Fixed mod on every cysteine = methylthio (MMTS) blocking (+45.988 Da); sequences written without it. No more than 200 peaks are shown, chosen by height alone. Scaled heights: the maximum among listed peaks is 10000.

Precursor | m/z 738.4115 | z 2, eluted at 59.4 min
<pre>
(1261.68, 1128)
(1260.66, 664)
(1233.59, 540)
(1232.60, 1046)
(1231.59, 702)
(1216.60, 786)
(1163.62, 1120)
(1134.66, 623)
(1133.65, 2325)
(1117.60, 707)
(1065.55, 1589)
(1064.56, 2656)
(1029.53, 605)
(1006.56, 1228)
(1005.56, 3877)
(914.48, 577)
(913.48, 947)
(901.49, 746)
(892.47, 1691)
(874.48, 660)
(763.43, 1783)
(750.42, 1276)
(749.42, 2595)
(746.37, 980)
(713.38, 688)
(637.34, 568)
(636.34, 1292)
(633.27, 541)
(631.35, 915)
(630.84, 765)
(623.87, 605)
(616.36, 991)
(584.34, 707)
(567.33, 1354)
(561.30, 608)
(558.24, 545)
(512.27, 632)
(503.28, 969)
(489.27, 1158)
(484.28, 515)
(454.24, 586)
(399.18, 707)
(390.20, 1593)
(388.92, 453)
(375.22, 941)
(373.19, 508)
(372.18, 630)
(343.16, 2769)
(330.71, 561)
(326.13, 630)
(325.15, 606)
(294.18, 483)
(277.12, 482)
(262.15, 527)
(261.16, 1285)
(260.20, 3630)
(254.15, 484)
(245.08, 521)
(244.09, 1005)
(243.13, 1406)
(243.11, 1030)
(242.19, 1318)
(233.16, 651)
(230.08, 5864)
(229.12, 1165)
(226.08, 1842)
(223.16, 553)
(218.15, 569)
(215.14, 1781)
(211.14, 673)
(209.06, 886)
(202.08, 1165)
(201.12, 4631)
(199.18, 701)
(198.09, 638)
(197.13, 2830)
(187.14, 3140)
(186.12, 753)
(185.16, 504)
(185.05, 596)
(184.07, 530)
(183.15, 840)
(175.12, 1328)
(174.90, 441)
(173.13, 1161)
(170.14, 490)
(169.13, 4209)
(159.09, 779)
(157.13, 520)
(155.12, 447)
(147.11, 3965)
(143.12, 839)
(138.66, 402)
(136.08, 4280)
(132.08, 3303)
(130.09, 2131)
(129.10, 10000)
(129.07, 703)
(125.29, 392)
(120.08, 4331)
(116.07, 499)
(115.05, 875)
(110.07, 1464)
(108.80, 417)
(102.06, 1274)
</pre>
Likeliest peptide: NDLKLEFLQDLK - 99%
Modifications: none; Molecular formula: C67H110N16O21; Theoretical neutral mass: 1474.8031 Da; Mass error: +3.6 ppm; Matched intensity: 42%; Bond coverage: 10 of 11; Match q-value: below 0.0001; Protein match: Transferrin (LOC103507786, A0A3Q0IQ04); Protein positions: 127-138; Organism: Diaphorina citri; Order not shown by the fragments: N1-D2
Assigned peaks: y1 = 147.11 | y2 = 260.20 | y3 = 375.22 | y4 = 503.28 | y5 = 616.36 | y6 = 763.43 | y7 = 892.47 | y8 = 1005.56 | y9 = 1133.65 | y9++ = 567.33 | y10++ = 623.87 | b2 = 230.08 | b3 = 343.16 | b5 = 584.34 | b6 = 713.38 | b10 = 1216.60 | y1-H2O = 129.10 | y1-NH3 = 130.09 | y2-H2O = 242.19 | y7-H2O = 874.48 | b3-H2O = 325.15 | b3-NH3 = 326.13 | a2 = 202.08 | internal LEF = 390.20 | imm E = 102.06 | imm F = 120.08 | y8 iso1 = 1006.56 | y9 iso1 = 1134.66

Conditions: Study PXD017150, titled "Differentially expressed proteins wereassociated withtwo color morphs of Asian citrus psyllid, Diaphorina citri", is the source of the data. The biological source of the sample is Diaphorina citri. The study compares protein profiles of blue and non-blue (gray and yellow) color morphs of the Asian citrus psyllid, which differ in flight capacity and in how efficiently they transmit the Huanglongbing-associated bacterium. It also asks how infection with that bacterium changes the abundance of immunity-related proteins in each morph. Protease: trypsin. MS/MS acquired on Q Exactive.